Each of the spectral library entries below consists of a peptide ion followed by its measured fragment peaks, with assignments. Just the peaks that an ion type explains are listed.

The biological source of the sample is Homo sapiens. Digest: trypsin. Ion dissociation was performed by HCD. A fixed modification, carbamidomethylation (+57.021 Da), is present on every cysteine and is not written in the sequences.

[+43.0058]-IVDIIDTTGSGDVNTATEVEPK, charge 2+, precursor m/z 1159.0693
129.102		17 "a1"
147.113		3 "y1"
157.097		28 "b1"
201.124		3 "internal-DI-CO"
229.118		5 "internal-DI"
244.165		66 "y2"
256.165		14 "b2"
328.186		16 "internal-VDI"
355.198		34 "y3-H2O"
371.192		74 "b3"
373.209		23 "y3"
456.282		20 "a4"
457.228		5 "internal-DIID"
472.276		6 "y4"
484.276		100 "b4"
597.360		40 "b5"
601.319		7 "y5"
702.364		14 "y6"
712.385		4 "b6"
795.424		11 "b7-H2O"
813.434		13 "b7"
874.453		5 "y8"
896.468		16 "b8-H2O"
988.493		21 "y9"
1087.558		11 "y10"
1202.586		6 "y11"
1259.609		29 "y12"
1346.636		21 "y13"
1403.667		53 "y14"
1504.707		28 "y15"
1605.744		16 "y16"
1703.768		6 "y17-NH3"
1720.790		30 "y17"
1833.866		13 "y18"
Confidence: very high

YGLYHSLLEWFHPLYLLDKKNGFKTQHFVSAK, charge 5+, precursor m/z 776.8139
110.072		86 "imm H"
120.081		55 "imm F"
129.102		100 "y1-H2O"
130.086		14 "y1-NH3"
136.076		67 "imm Y"
147.113		31 "y1"
159.092		61 "imm W"
183.149		25 "internal-PL-CO"
211.144		14 "internal-PL"
221.092		28 "b2"
235.119		11 "internal-HP"
243.134		7 "internal-LE"
249.160		38 "internal-LY-CO"
257.140		11 "internal-FH-CO"
277.154		67 "internal-LY"
285.134		34 "internal-FH"
301.129		36 "internal-YH"
305.182		47 "y3"
334.176		28 "b3"
374.208		29 "internal-PLY"
390.238		46 "internal-LYL"
404.250		12 "y4"
497.940		9 "y13(3+)"
540.641		55 "y14(3+)"
551.320		26 "y5"
625.335		22 "y11(2+)"
634.295		26 "b5"
673.850		10 "y12-NH3(2+)"
678.343		27 "b16(3+)"
682.360		40 "y12(2+)"
688.380		30 "y6"
708.731		11 "y18(3+)"
715.400		13 "internal-PLYLLD"
721.331		13 "b6"
746.409		22 "y13(2+)"
778.770		24 "y20(3+)"
779.102		41 "y20(3+) iso1"
810.455		11 "y14(2+)"
816.414		13 "b7-H2O"
834.409		29 "b7"
867.975		10 "y15(2+)"
917.487		38 "y8"
947.490		27 "b8"
960.477		25 "b15(2+)"
1062.584		12 "y18(2+)"
1076.546		35 "b9"
1131.072		11 "b18(2+)"
1131.570		28 "b18(2+) iso1"
1159.143		26 "y20-NH3(2+)"
1167.662		13 "y20(2+)"
1262.616		22 "b10"
1409.682		25 "b11"
Confidence: very high